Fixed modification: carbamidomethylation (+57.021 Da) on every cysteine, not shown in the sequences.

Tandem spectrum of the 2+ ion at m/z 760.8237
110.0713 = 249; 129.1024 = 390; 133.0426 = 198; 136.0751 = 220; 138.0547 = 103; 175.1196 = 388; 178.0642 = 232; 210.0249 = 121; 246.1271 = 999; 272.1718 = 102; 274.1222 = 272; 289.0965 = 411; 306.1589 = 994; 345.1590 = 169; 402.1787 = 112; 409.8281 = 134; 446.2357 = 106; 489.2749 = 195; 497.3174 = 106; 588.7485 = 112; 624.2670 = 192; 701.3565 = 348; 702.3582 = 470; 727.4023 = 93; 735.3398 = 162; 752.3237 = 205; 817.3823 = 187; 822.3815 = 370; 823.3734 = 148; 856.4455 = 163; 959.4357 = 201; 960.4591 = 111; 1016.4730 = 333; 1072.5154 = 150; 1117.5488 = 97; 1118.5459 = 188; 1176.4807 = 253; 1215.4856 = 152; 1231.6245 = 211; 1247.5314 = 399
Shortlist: {"CIACGHSANLDM[Oxidation]R": 0.98}
Modifications: oxidation on M12
Chemical formula: C58H97N21O21S3
Theoretical neutral mass: 1519.6330 Da
Intensity explained: 50%
Measured neutral mass: 1519.633 Da
Fragment annotation:
246.1271,a2
289.0965,internal-ACG
1247.5314,y11
175.1196,y1
822.3815,y7
1016.4730,y9
274.1222,b2
1176.4807,y10
110.0713,immonium H
752.3237,parent-NH3 2+
959.4357,y8
133.0426,a1
624.2670,y11 2+
345.1590,b3
735.3398,y6
402.1787,internal-IACG
588.7485,y10 2+

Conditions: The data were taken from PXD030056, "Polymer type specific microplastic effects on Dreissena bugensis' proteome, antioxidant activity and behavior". The sample was sourced from Dreissena rostriformis bugensis. Recorded for this sample: material: digestive gland. The protease used was trypsin. The mass spectrometer was Q Exactive HF-X.